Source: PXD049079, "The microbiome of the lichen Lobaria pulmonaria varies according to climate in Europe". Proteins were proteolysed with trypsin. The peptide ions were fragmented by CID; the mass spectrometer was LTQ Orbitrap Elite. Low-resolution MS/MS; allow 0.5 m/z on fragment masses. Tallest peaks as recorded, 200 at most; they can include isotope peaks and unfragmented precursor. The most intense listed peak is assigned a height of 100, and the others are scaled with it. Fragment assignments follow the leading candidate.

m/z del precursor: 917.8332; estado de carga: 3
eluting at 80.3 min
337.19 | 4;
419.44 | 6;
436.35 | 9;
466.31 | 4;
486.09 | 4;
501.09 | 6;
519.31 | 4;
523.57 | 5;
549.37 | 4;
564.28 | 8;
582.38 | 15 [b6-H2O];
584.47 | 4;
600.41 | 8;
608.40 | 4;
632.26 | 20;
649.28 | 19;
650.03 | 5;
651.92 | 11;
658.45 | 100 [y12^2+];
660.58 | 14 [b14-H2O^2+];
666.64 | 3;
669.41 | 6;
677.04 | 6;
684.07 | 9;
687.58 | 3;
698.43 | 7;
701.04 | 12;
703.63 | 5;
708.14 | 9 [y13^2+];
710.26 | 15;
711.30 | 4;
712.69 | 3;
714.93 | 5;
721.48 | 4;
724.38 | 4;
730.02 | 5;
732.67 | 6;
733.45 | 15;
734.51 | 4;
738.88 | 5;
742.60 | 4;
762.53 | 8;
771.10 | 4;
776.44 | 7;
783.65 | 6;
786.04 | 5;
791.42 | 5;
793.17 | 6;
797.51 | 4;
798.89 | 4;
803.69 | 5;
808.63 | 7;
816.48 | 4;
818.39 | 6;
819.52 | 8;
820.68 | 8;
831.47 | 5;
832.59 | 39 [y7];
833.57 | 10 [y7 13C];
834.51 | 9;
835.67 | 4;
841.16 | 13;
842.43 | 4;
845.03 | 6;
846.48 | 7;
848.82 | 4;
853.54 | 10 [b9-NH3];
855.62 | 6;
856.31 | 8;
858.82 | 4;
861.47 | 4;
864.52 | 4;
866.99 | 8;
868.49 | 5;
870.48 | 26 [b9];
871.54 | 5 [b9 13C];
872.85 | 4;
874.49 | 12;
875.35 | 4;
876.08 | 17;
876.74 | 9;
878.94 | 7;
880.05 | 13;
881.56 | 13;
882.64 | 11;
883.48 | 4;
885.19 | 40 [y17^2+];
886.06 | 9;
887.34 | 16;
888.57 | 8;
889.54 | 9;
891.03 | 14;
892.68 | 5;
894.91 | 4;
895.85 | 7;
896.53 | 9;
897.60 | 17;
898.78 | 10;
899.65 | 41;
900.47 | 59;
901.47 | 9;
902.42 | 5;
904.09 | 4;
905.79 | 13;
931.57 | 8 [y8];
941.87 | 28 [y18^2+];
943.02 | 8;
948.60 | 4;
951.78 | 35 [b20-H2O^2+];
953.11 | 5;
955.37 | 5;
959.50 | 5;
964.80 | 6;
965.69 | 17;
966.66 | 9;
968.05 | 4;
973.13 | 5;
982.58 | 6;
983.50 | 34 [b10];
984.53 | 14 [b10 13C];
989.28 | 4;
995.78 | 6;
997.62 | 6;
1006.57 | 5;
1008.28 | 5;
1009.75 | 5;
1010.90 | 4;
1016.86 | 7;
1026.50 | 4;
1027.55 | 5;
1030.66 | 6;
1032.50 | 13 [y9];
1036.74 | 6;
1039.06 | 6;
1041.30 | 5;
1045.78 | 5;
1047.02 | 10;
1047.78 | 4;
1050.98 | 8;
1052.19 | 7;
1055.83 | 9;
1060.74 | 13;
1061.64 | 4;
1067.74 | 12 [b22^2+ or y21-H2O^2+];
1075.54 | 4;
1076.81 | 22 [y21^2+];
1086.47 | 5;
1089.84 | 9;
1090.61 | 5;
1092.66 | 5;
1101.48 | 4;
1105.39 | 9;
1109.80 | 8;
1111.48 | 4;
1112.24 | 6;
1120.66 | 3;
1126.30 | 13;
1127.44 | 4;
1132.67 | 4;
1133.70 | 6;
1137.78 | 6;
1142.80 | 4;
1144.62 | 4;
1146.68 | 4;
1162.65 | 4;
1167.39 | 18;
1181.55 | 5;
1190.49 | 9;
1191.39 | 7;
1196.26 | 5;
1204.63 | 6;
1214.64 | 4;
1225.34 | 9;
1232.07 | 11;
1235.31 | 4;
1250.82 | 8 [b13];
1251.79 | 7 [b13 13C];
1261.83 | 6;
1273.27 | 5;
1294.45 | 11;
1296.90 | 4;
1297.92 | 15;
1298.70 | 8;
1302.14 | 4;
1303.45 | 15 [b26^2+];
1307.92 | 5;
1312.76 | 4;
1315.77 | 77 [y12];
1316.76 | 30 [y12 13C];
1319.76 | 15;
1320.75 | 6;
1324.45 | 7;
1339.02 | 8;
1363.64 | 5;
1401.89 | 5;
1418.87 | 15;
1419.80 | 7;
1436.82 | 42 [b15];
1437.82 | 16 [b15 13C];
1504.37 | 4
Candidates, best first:
1. NASLTIGNVLPLGSVPEGTVITNVEEK - 0.90
Modifications: none
Formula: C120H203N31O42
Bond coverage: 10 of 26